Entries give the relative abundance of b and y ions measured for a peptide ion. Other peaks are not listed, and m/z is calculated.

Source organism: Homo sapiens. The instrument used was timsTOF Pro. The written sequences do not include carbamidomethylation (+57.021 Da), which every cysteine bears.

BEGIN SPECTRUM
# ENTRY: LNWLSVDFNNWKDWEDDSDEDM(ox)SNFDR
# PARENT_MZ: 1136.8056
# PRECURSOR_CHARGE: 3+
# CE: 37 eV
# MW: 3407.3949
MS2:
414.214 Th, 7211 b3+
437.214 Th, 8525 y3+
527.298 Th, 9672 b4+
713.398 Th, 9179 b6+
785.325 Th, 9018 y6+
1217.462 Th, 1968 y19++
1255.033 Th, 9833 b20++
1312.546 Th, 3769 b21++
1346.480 Th, 2131 y11+
1348.509 Th, 9672 y21++
1498.102 Th, 9999 y24++
1591.141 Th, 9345 y25++
END SPECTRUM

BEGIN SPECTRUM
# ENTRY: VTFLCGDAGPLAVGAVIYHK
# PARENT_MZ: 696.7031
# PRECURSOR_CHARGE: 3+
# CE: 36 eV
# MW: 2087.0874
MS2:
201.123 Th, 1428 b2+
284.172 Th, 3215 y2+
348.192 Th, 3481 b3+
394.227 Th, 3169 y7++
447.235 Th, 5400 y3+
461.276 Th, 1651 b4+
479.279 Th, 2768 y9++
560.319 Th, 8393 y4+
584.348 Th, 2322 y11++
612.859 Th, 1250 y12++
621.307 Th, 1071 b5+
648.377 Th, 3259 y13++
659.388 Th, 2098 y5+
730.425 Th, 4643 y6+
734.401 Th, 5131 y15++
787.446 Th, 9999 y7+
793.355 Th, 491 b7+
814.417 Th, 4956 y16++
864.392 Th, 2544 b8+
870.959 Th, 3259 y17++
886.515 Th, 6118 y8+
921.413 Th, 4106 b9+
957.552 Th, 2590 y9+
971.498 Th, 3169 b19++
1018.466 Th, 1161 b10+
1070.636 Th, 1428 y10+
1131.550 Th, 446 b11+
1167.688 Th, 1830 y11+
1224.710 Th, 1250 y12+
1295.747 Th, 446 y13+
END SPECTRUM

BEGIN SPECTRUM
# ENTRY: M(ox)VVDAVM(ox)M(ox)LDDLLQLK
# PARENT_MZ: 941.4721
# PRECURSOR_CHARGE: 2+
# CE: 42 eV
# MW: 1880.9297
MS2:
247.111 Th, 3161 b2+
260.197 Th, 2820 y2+
346.180 Th, 4768 b3+
388.255 Th, 4375 y3+
461.206 Th, 5947 b4+
501.340 Th, 4716 y4+
532.244 Th, 9999 b5+
614.424 Th, 1640 y5+
631.312 Th, 5195 b6+
729.451 Th, 1948 y6+
778.347 Th, 2529 b7+
844.477 Th, 3025 y7+
925.383 Th, 837 b8+
957.562 Th, 2033 y8+
1038.467 Th, 1145 b9+
1104.597 Th, 1948 y9+
1153.494 Th, 889 b10+
1251.632 Th, 1982 y10+
1268.521 Th, 581 b11+
1350.701 Th, 906 y11+
1381.605 Th, 649 b12+
1421.738 Th, 188 y12+
1494.689 Th, 188 b13+
1536.765 Th, 803 y13+
1635.833 Th, 427 y14+
END SPECTRUM

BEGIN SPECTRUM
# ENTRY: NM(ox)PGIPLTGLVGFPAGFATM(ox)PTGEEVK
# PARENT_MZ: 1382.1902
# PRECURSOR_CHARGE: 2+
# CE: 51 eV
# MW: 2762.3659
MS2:
416.160 Th, 9999 b4+
504.266 Th, 4284 y4+
529.244 Th, 9818 b5+
759.388 Th, 7856 y7+
1109.602 Th, 2322 b11+
END SPECTRUM

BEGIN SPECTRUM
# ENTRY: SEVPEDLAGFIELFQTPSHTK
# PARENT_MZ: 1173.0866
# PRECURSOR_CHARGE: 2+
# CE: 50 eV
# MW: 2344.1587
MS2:
217.082 Th, 4130 b2+
248.160 Th, 6088 y2+
385.219 Th, 4421 y3+
413.203 Th, 2029 b4+
542.246 Th, 2463 b5+
569.304 Th, 9999 y5+
657.273 Th, 4057 b6+
670.352 Th, 2754 y6+
770.357 Th, 3479 b7+
798.410 Th, 3696 y7+
841.394 Th, 2680 b8+
945.479 Th, 5146 y8+
1045.484 Th, 4926 b10+
1058.563 Th, 797 y9+
1158.568 Th, 1883 b11+
1187.605 Th, 1739 y10+
1287.610 Th, 6957 b12+
1300.690 Th, 3261 y11+
1400.694 Th, 3405 b13+
1447.758 Th, 1160 y12+
1688.901 Th, 2536 y15+
END SPECTRUM

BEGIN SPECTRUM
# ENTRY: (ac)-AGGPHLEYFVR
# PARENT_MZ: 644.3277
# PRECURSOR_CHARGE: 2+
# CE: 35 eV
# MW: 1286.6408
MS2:
421.256 Th, 1765 y3+
462.210 Th, 3235 b5+
575.294 Th, 4338 b6+
584.319 Th, 6469 y4+
704.336 Th, 4191 b7+
713.362 Th, 9999 y5+
826.446 Th, 6176 y6+
867.400 Th, 4484 b8+
963.505 Th, 735 y7+
1014.468 Th, 2719 b9+
1060.557 Th, 1691 y8+
1113.536 Th, 2719 b10+
1117.579 Th, 5292 y9+
END SPECTRUM

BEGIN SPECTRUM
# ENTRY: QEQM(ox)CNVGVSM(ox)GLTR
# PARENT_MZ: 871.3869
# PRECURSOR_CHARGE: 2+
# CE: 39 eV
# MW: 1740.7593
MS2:
258.108 Th, 9594 b2+
276.167 Th, 1487 y2+
386.167 Th, 3242 b3+
446.272 Th, 3513 y4+
533.202 Th, 9999 b4+
593.308 Th, 5673 y5+
680.340 Th, 5000 y6+
807.276 Th, 3379 b6+
836.429 Th, 9862 y8+
906.344 Th, 6484 b7+
935.498 Th, 7973 y9+
1049.541 Th, 7294 y10+
1062.434 Th, 7973 b9+
1209.571 Th, 2027 y11+
1356.607 Th, 2837 y12+
END SPECTRUM

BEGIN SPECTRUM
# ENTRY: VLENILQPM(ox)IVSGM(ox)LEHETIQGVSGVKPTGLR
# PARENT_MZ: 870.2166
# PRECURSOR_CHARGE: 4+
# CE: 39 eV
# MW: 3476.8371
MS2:
213.160 Th, 3244 b2+
336.214 Th, 2127 y6++
342.202 Th, 6752 b3+
345.224 Th, 2978 y3+
456.245 Th, 4255 b4+
507.309 Th, 3457 y10++
543.325 Th, 2446 y5+
569.329 Th, 9999 b5+
682.413 Th, 3191 b6+
706.915 Th, 2607 y14++
770.488 Th, 585 y7+
771.436 Th, 1595 y15++
810.472 Th, 6489 b7+
827.510 Th, 1543 y8+
839.965 Th, 3457 y16++
904.487 Th, 2287 y17++
907.525 Th, 691 b8+
1013.610 Th, 1809 y10+
1033.518 Th, 1755 b18++
1054.560 Th, 1701 b9+
1063.057 Th, 1329 y20++
1070.632 Th, 2074 y11+
1106.573 Th, 1915 y21++
1156.107 Th, 2234 y22++
1167.644 Th, 2287 b10+
1198.690 Th, 3403 y12+
1212.649 Th, 1701 y23++
1326.175 Th, 532 b24++
END SPECTRUM

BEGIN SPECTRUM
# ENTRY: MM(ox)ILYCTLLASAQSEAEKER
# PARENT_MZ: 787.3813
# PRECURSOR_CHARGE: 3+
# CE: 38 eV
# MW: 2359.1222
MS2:
279.083 Th, 7743 b2+
304.162 Th, 3291 y2+
381.193 Th, 2193 y6++
392.167 Th, 9999 b3+
424.709 Th, 4580 y7++
432.257 Th, 4838 y3+
488.738 Th, 5742 y8++
505.251 Th, 4838 b4+
524.257 Th, 3872 y9++
561.299 Th, 3354 y4+
567.773 Th, 6323 y10++
603.291 Th, 5288 y11++
632.336 Th, 7485 y5+
659.833 Th, 3613 y12++
668.315 Th, 5097 b5+
716.376 Th, 3676 y13++
761.379 Th, 3676 y6+
766.899 Th, 2644 y14++
846.915 Th, 4194 y15++
848.411 Th, 6450 y7+
928.446 Th, 3676 y16++
929.393 Th, 3420 b7+
976.469 Th, 3354 y8+
984.988 Th, 3676 y17++
1041.530 Th, 5937 y18++
1042.477 Th, 710 b8+
1047.506 Th, 3225 y9+
1115.048 Th, 2968 y19++
1134.539 Th, 8515 y10+
1205.576 Th, 4580 y11+
1318.660 Th, 3420 y12+
1431.744 Th, 1742 y13+
1532.792 Th, 3806 y14+
END SPECTRUM

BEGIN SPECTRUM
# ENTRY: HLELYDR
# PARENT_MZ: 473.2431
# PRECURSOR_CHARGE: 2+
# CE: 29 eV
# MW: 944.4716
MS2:
251.150 Th, 7304 b2+
290.146 Th, 3901 y2+
380.193 Th, 4326 b3+
453.209 Th, 3689 y3+
493.277 Th, 7021 b4+
566.293 Th, 4255 y4+
656.340 Th, 709 b5+
695.336 Th, 7587 y5+
808.420 Th, 9999 y6+
END SPECTRUM

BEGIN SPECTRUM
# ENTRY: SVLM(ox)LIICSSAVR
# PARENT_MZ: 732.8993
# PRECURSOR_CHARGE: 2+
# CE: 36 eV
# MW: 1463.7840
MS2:
274.187 Th, 4162 y2+
300.192 Th, 6459 b3+
345.224 Th, 1615 y3+
432.257 Th, 3230 y4+
447.227 Th, 9999 b4+
519.289 Th, 5029 y5+
560.311 Th, 5463 b5+
673.395 Th, 1677 b6+
679.319 Th, 9442 y6+
786.479 Th, 1925 b7+
792.403 Th, 8759 y7+
905.487 Th, 7016 y8+
1018.571 Th, 2610 y9+
1033.542 Th, 3044 b9+
1165.607 Th, 4223 y10+
1278.691 Th, 621 y11+
END SPECTRUM